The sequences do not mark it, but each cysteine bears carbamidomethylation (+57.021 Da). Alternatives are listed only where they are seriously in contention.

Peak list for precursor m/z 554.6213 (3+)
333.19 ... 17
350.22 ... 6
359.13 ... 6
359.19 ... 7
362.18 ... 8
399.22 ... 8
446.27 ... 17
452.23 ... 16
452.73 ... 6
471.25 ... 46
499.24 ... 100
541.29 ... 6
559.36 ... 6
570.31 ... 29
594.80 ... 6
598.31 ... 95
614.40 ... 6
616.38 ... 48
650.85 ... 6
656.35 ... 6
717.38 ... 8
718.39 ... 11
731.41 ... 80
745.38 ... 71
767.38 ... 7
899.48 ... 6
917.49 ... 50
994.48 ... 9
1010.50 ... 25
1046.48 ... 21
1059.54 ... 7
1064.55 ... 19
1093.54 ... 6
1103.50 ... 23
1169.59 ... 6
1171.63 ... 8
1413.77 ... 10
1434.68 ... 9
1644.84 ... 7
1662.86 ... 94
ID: [Glu->pyro-Glu]-EHLHVFWDGLLWK
Match confidence: likely, 75%
Measured neutral mass: 1660.842 Da
Annotated peaks:
mz,ion
333.19,y(2)
350.22,int LHV
359.13,int WDG
362.18,b(3)
399.22,int DGLL
446.27,y(3)
471.25,a(4)
499.24,b(4)
559.36,y(4)
570.31,a(5)
598.31,b(5)
616.38,y(5)
650.85,y(10)²⁺
717.38,a(6)
731.41,y(6)
745.38,b(6)
899.48,y(7)-H2O
917.49,y(7)
1046.48,b(8)
1064.55,y(8)
1103.50,b(9)
1413.77,y(11)

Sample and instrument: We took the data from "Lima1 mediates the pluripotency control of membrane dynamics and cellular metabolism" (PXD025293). Source organism: Mus musculus. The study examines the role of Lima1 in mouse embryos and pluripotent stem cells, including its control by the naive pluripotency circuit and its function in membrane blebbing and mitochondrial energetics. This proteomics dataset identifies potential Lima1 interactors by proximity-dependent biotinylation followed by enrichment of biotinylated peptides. The digestion used trypsin. Spectra from timsTOF Pro. Fragments with a clear isotope pattern were recalculated as singly charged ions.